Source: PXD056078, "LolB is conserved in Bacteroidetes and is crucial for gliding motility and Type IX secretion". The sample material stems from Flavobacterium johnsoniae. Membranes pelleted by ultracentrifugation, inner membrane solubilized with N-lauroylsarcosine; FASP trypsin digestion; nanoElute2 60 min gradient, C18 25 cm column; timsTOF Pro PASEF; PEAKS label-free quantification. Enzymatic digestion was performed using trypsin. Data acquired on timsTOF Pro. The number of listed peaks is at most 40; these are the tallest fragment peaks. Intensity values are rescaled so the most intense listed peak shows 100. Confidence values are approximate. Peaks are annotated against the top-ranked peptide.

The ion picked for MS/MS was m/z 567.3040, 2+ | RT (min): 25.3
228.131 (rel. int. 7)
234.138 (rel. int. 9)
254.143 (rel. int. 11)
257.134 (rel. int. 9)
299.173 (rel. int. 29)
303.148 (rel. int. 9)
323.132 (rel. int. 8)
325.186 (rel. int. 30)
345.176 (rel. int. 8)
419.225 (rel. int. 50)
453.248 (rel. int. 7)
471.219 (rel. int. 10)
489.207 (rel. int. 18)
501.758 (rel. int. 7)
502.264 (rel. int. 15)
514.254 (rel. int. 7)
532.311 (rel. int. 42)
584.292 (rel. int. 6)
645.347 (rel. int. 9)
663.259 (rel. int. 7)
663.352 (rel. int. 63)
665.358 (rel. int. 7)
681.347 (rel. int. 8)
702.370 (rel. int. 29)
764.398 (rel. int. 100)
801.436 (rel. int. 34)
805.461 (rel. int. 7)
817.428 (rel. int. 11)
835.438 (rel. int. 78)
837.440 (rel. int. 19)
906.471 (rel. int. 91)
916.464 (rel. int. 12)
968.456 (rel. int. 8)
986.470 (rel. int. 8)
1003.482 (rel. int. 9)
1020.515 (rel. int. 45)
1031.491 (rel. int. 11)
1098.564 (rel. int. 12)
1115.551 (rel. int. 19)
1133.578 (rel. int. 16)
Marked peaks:
419.225	y4
532.311	y5
663.352	y6
764.398	y7
835.438	y8
906.471	y9
1020.515	y10
228.131	b2
299.173	b3
345.176	y3-NH3
645.347	y6-H2O
817.428	y8-H2O
1003.482	y10-NH3
501.758	y10-H2O++
453.248	b5-H2O
584.292	b6-H2O
Leading candidate: INAATMIGQSK
Match probability: 99%
PTMs: none
Calculated monoisotopic mass: 1132.5910 Da
Precursor error: +2.1 ppm
Matched intensity: 63%
Measured neutral mass: 1132.593 Da